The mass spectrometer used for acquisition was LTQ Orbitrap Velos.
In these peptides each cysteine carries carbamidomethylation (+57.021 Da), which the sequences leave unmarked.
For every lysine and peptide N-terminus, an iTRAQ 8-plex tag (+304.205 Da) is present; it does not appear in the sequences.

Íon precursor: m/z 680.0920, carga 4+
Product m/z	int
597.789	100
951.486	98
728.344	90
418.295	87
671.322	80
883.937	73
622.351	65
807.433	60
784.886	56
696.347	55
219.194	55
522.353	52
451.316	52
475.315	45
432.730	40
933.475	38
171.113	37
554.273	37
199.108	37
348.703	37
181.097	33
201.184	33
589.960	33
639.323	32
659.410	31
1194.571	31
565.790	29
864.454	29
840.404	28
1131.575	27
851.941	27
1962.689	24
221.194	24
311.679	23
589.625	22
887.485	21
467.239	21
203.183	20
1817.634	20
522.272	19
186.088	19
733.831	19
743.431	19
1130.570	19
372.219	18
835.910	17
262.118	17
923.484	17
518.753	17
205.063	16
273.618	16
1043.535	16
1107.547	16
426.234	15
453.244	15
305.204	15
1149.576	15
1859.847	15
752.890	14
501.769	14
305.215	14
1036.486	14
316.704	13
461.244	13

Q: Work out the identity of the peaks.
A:
451.32  y1
522.35  y2
659.41  y3
461.24  y5++
518.75  y6++
1107.55  y7
554.27  y7++
1194.57  y8
597.79  y8++
671.32  y9++
728.34  y10++
784.89  y11++
883.94  y13++
589.63  y13+++
418.30  b1
475.32  b2
622.35  b3
807.43  b5
864.45  b6
951.49  b7
1149.58  b9
1043.54  y7-CH4SO
522.27  y7-CH4SO++
1130.57  y8-CH4SO
565.79  y8-CH4SO++
639.32  y9-CH4SO++
696.35  y10-CH4SO++
752.89  y11-CH4SO++
851.94  y13-CH4SO++
743.43  b5-CH4SO
887.49  b7-CH4SO
933.48  b7-H2O
1131.58  b9-H2O
923.48  a7
171.11  internal PT-CO
181.10  internal PT-H2O
186.09  internal GQ
199.11  internal PT
205.06  internal GM(+15.99)
262.12  internal NF
426.23  internal PTIN
305.22  whole tag
589.96  y13+++ 13C

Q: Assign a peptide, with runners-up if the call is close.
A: LGM(+15.99)GQGSPTINFSADM(+15.99)DHAK
Confidence: 99%